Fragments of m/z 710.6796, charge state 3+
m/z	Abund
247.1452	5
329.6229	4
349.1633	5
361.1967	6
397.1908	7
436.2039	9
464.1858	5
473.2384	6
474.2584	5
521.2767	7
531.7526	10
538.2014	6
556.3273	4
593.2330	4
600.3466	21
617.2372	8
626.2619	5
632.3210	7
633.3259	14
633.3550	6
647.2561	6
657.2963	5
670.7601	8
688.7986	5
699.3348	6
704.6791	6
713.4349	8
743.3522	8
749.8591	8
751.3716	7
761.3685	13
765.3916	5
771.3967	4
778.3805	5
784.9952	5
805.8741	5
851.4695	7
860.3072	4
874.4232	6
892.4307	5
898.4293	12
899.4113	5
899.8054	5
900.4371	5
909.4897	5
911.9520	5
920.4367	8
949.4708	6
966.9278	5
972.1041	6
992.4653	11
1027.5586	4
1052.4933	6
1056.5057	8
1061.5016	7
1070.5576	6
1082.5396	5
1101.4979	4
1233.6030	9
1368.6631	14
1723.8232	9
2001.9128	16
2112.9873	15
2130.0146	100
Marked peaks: 436.2039 [y4+], 632.3210 [y6+ +PV], 761.3685 [y7+ +E], 898.4293 [y8+ +H], 1061.5016 [y9+ +Y], 805.8741 [y13++], 1723.8232 [y14+ +L], 2001.9128 [y16+ +YD], 633.3550 [b5+], 749.8591 [b11++], 992.4653 [b16++], 743.3522 [y7-H2O+], 1052.4933 [b8-NH3+], 704.6791 [prec-H2O+++], 2130.0146 [prec+], 593.2330 [int. YYHE]
Putative IDs:
  KYDLLC(cam)LYYHEPVSSDK: very strong, 99%
Theoretical neutral mass: 2129.0139 Da; Bonds covered: 10 of 16; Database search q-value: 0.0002; Protein match: Calsequestrin-2 (CASQ2, O14958); Position in protein: 48-64; Species: Homo sapiens; Residues whose order the peaks leave open: Y2-D3, C6-Y8, P12-V13, S14-D16

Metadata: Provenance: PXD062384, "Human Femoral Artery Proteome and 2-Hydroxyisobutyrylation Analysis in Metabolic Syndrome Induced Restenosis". Sample species: Homo sapiens. Cleaved with trypsin. What were the spectra measured on? timsTOF Pro. Charge deconvolution was applied to those fragments whose charge was readable.